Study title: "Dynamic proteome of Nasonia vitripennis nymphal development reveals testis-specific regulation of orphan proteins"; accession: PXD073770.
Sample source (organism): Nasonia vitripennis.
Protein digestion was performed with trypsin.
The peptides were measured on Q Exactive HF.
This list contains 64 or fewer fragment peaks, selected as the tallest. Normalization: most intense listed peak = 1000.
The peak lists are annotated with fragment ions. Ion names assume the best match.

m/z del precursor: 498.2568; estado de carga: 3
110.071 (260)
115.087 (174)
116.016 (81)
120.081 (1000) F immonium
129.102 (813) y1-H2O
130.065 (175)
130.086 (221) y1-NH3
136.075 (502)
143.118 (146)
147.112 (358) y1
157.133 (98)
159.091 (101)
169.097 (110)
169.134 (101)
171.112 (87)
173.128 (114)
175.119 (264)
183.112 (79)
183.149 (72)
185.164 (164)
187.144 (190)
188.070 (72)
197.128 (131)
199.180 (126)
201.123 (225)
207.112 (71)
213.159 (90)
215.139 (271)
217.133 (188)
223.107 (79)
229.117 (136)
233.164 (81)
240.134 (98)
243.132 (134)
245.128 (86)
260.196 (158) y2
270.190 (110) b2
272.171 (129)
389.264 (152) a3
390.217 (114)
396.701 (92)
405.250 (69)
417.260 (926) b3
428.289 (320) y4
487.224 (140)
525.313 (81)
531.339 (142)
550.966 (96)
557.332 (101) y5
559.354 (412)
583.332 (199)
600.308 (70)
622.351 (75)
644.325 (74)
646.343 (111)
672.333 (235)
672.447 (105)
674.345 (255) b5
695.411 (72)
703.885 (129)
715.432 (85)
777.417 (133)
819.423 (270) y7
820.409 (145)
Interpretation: RLFPC[+57.0215]FDEPALK, probability 99%
Molecular formula: C69H105N17O18S
Mass error: -3.9 ppm
Share of listed intensity explained: 39%
Bonds covered: 7 of 11
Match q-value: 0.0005
Species: Nasonia vitripennis
Precursor neutral mass: 1491.749 Da